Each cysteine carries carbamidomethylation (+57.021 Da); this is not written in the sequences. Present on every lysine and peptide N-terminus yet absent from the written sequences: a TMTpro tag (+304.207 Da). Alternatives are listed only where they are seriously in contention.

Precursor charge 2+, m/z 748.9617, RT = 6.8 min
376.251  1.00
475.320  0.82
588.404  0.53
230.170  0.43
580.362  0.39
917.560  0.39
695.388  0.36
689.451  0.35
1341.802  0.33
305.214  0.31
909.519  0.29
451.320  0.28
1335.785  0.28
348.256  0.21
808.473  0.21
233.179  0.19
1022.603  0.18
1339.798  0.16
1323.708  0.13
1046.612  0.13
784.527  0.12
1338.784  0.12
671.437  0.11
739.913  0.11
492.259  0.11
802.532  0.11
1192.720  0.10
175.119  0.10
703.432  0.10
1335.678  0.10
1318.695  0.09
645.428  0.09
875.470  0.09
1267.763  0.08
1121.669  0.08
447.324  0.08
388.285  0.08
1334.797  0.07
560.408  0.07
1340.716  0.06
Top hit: AVLTIDEK
Probability correct: 0.99
Alternative assignments: nothing close
Elemental formula: C55[13C]14H119N11[15N]4O20; Explained intensity: 68%; Observed mass: 1495.909 Da; Residues the ladder does not order: none
Peak assignments: y1 451.320, y2 580.362, y3 695.388, y4 808.473, y5 909.519, y6 1022.603, y7 1121.669, b1 376.251, b2 475.320, b3 588.404, b4 689.451, b5 802.532, b6 917.560, b7 1046.612, b4-H2O 671.437, b5-H2O 784.527, a1 348.256, a2 447.324, a3 560.408, whole tag 305.214

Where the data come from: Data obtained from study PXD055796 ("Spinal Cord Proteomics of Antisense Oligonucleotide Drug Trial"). The sample was obtained from Homo sapiens. Sample details: run type: fraction series; material: spinal cord tissue; extract: high-pH reversed-phase peptide fraction; fraction: 87. Digest: trypsin. Fragmentation: HCD; instrument: Orbitrap Astral.